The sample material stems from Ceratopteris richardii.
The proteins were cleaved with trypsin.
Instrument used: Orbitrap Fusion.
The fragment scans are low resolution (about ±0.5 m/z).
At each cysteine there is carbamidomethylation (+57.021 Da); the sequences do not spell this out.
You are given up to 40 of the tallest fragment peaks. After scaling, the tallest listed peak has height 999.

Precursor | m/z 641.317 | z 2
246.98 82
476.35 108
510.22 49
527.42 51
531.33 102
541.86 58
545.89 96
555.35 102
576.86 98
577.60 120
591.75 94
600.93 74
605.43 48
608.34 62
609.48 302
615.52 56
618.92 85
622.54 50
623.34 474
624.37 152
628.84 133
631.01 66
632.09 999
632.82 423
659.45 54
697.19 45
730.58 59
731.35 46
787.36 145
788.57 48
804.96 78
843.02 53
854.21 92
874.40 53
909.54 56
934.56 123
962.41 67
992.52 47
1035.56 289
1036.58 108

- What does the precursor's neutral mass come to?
  That works out to 1280.619 Da: (m/z − 1.00728) × 2.

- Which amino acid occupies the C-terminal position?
  R (arginine).

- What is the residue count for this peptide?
  The peptide is 10 residues long.

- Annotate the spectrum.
  m/z 246.98: b2
m/z 531.33: y4
m/z 591.75: y9++
m/z 605.43: b5-H2O
m/z 623.34: b5
m/z 624.37: b5 M+1
m/z 632.09: precursor-H2O++
m/z 659.45: y5
m/z 787.36: y6
m/z 934.56: y7
m/z 992.52: b8
m/z 1035.56: y8
m/z 1036.58: y8 M+1

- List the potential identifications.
  VM[Oxidation]TFQQQIDR (0.99)

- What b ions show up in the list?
  b2, b5 and b8.